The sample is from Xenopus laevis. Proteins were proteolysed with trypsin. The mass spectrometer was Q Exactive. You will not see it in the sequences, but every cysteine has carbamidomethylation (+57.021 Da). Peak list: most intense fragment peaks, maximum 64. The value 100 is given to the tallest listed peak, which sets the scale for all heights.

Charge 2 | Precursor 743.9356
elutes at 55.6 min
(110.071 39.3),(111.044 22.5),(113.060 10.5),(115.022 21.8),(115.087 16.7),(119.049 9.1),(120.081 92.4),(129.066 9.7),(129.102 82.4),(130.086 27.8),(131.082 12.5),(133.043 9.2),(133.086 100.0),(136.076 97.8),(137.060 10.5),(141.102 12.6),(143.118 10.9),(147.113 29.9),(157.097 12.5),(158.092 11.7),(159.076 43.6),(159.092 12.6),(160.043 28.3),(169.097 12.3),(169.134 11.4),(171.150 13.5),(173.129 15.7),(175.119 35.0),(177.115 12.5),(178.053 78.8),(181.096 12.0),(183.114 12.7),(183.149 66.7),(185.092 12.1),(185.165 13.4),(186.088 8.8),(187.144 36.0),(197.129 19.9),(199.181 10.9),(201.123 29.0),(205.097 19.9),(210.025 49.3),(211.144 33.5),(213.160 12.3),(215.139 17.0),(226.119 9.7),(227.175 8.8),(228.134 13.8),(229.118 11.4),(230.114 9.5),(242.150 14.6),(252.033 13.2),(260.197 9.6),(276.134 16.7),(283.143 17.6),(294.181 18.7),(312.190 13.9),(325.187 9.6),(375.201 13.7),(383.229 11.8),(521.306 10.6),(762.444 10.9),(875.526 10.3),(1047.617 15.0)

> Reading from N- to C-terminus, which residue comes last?
Lysine, symbol K.

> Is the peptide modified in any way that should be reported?
Nope.

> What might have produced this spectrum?
TGAPLTAIQINFIK [0.99]

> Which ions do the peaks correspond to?
mz,ion
120.081,F immonium
129.102,y1-H2O
130.086,y1-NH3
131.082,a2
147.113,y1
159.076,b2
230.114,b3
260.197,y2
521.306,y4
762.444,y6
875.526,y7
1047.617,y9

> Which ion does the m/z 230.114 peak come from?
Peak m/z 230.114 -> b3: the first 3 residues (TGA), charge 1+.

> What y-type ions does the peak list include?
y1, y2, y4, y6, y7 and y9.

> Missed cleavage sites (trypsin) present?
It has none.